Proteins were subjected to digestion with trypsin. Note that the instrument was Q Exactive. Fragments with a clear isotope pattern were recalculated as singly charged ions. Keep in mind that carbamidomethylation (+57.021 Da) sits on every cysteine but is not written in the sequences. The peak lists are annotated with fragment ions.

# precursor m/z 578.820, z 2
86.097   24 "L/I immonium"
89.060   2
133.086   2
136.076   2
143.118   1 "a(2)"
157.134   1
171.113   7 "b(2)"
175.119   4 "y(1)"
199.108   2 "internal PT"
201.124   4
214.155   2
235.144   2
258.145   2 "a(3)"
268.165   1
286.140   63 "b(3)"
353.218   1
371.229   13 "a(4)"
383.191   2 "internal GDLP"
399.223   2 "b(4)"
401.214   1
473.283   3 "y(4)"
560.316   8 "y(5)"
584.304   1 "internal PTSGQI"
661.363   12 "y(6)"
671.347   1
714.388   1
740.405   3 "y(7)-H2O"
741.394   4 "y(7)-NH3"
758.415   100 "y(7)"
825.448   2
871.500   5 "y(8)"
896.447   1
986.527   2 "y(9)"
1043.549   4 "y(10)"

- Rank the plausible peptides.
  LGDLPTSGQIR, very high

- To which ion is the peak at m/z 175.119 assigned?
  The ion at m/z 175.119 is y(1), corresponding to the last residue (R), charge 1+.

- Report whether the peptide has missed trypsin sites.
  The peptide contains none.

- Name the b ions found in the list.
  b2, b3 and b4.

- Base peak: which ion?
  What appears at m/z 758.415 is y(7), namely the last 7 residues (PTSGQIR), charge 1+.